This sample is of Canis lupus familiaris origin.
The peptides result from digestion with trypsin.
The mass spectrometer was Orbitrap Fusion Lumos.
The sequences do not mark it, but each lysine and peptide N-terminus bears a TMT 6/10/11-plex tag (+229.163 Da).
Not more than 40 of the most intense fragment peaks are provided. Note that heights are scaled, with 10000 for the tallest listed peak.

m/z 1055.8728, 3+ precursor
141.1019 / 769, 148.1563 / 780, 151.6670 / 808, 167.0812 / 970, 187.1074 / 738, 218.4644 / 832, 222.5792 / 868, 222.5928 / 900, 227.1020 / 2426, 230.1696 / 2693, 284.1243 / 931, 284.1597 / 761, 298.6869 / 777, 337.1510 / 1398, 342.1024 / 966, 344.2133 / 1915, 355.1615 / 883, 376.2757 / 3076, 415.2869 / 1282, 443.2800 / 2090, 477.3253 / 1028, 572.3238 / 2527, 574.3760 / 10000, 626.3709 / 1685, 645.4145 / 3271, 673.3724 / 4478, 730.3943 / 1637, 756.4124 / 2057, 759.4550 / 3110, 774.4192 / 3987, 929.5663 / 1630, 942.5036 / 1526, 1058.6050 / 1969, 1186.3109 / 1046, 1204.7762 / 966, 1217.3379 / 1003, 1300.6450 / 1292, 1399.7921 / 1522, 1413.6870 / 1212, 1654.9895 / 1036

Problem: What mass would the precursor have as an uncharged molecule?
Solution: The value is 3164.597 Da, the product of (m/z − 1.00728) and 3.

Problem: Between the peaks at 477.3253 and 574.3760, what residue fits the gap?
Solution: The gap amounts to 97.0507; the matching residue is proline (P) at residue mass 97.0528.

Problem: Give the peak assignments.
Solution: 376.2757 (y1 +K), 477.3253 (y2 +T), 574.3760 (y3 +P), 645.4145 (y4 +A), 759.4550 (y5 +N), 929.5663 (y7 +GL), 1058.6050 (y8 +E), 344.2133 (b1 +N), 443.2800 (b2 +V), 572.3238 (b3 +E), 673.3724 (b4 +T), 774.4192 (b5 +T), 942.5036 (b7 +PA), 1413.6870 (b12), 756.4124 (b5-H2O), 415.2869 (a2), 187.1074 (internal SV), 227.1020 (internal PE), 284.1243 (internal GPE), 284.1597 (internal PSV), 337.1510 (internal PEQ-H2O), 355.1615 (internal PEQ), 230.1696 (whole tag)

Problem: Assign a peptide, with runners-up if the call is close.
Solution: NVETTPANNEGGPEQGPSVEGLNAPTK - very strong, 99%

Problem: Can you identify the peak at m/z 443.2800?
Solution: The ion b2 gives the peak at m/z 443.2800; it corresponds to the first 2 residues (NV), charge 1+.

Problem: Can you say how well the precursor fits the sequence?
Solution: Using the theoretical m/z of 1055.8737, one obtains an error of -0.8 ppm.

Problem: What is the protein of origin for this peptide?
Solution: ADP-ribosylation factor GTPase-activating protein 3 (A0A8C0MA44), residues 348 to 374; it is shared, with other genes numbering 3.

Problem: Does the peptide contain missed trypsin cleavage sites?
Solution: It has none.